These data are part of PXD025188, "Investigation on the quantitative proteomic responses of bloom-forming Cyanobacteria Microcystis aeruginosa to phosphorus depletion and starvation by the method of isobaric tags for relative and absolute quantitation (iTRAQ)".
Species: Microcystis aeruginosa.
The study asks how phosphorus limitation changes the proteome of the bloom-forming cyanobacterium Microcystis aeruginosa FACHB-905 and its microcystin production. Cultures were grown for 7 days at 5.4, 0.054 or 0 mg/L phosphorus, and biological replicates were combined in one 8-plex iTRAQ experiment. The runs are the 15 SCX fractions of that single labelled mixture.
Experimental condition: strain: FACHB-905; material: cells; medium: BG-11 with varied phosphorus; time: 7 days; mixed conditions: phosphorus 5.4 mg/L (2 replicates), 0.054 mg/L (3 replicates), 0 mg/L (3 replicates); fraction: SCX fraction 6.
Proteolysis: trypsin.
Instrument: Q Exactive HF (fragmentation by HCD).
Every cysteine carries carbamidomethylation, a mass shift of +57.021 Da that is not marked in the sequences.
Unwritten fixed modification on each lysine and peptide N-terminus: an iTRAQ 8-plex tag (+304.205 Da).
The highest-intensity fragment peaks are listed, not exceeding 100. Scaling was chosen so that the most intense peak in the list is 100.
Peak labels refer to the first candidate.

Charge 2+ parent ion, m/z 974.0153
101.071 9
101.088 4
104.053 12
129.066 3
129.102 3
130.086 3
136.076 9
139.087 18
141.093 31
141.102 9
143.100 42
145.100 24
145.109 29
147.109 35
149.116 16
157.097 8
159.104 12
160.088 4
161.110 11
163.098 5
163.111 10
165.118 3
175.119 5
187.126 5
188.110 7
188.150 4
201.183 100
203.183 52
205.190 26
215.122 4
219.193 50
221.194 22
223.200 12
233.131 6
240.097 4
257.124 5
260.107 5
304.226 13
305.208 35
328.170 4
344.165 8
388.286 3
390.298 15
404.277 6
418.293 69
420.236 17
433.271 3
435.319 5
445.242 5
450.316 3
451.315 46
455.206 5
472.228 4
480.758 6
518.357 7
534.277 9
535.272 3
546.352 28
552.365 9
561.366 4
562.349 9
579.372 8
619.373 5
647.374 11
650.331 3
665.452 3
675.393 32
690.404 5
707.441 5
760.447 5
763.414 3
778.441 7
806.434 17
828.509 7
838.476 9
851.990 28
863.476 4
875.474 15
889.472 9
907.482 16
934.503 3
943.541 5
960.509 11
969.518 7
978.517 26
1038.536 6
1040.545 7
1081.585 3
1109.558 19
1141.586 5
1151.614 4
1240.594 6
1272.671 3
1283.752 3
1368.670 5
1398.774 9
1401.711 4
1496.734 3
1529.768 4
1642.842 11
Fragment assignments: {"y1 +K": 451.315, "y2 +Q": 579.372, "y3 +Q": 707.441, "y4 +M": 838.476, "y5 +M": 969.518, "y6 +A": 1040.545, "y7 +T": 1141.586, "b1 +L": 418.293, "b2 +Q": 546.352, "b3 +E": 675.393, "b4 +M": 806.434, "b5 +T": 907.482, "b6 +A": 978.517, "b7 +M": 1109.558, "b8 +M": 1240.594, "b9 +Q": 1368.670, "b10 +Q": 1496.734, "y2-H2O": 561.366, "y2-NH3": 562.349, "y3-NH3": 690.404, "b5-H2O": 889.472, "b6-H2O": 960.509, "a1": 390.298, "a2": 518.357, "a4": 778.441, "imm Q": 101.071, "imm M": 104.053}
Peptide candidates:
#1 LQEMTAMMQQK (confident, 99%)
Mods: only the fixed ones | Elemental formula: C68[13C]14H143N21[15N]2O24S3 | Theoretical neutral mass: 1946.0249 Da | Mass error: -4.5 ppm | Bond coverage: 10 of 10 | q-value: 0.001 | Organism: Microcystis aeruginosa | Neutral mass: 1946.016 Da